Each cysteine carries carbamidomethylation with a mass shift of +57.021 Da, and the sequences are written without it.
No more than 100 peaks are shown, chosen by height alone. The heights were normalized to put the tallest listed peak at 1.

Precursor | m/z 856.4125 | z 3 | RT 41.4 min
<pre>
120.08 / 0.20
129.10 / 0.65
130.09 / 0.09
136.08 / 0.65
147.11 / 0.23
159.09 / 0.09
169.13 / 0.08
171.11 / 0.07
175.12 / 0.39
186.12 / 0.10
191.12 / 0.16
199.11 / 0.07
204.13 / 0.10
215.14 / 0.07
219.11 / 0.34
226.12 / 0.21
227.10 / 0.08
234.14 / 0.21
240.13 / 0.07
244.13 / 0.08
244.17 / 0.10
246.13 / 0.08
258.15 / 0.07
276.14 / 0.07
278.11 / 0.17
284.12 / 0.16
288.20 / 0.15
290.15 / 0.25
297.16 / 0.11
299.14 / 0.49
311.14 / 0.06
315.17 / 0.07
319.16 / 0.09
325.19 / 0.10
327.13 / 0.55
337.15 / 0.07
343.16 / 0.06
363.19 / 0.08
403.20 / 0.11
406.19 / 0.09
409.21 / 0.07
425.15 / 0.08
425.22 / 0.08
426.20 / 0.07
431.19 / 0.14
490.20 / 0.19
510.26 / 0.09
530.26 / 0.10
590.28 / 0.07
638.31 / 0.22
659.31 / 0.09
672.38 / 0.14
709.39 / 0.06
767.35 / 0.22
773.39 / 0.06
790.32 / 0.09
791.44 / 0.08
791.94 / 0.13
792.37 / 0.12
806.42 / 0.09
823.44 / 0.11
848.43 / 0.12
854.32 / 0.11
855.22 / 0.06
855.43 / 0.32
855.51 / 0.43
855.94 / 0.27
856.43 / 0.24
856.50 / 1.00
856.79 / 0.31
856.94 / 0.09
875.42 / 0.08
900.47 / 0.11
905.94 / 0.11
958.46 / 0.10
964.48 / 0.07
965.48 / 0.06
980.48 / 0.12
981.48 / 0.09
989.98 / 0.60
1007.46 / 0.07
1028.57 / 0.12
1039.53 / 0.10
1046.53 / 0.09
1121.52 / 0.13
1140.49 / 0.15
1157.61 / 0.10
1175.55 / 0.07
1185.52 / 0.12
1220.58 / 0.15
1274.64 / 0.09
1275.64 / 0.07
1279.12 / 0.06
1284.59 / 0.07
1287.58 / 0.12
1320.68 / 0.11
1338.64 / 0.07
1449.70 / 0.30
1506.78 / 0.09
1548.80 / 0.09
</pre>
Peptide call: YYYVPADFVEYEKNNPGSQKR
Estimated confidence: firm
Other possibilities: -
Formula: C118H167N29O36
Precursor mass error: +1.1 ppm
Taxon: Homo sapiens
Order taken from the database: P5-A6, P16-K20
Assigned peaks: 136.08 -> imm Y; 989.98 -> y(17)^2+; 327.13 -> b(2); 299.14 -> a(2); 175.12 -> y(1); 1449.70 -> y(12); 120.08 -> imm F; 490.20 -> b(3); 284.12 -> int. PAD; 672.38 -> y(6); 431.19 -> int. PADF; 848.43 -> y(14)^2+; 1028.57 -> y(9); 1320.68 -> y(11); 900.47 -> y(8); 905.94 -> y(15)^2+; 530.26 -> int. PADFV; 1039.53 -> y(18)^2+; 1157.61 -> y(10); 1548.80 -> y(13); 659.31 -> int. PADFVE; 426.20 -> int. YYV

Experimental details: Sample organism: Homo sapiens. Recorded for this sample: clinical group: histologically normal; time: fetal; material: heart; extract: basic reversed-phase peptide fractionation; method: basic reversed-phase fractionation, LTQ Orbitrap Elite; fraction: 04. For digestion, trypsin was used. Which fragmentation method? HCD.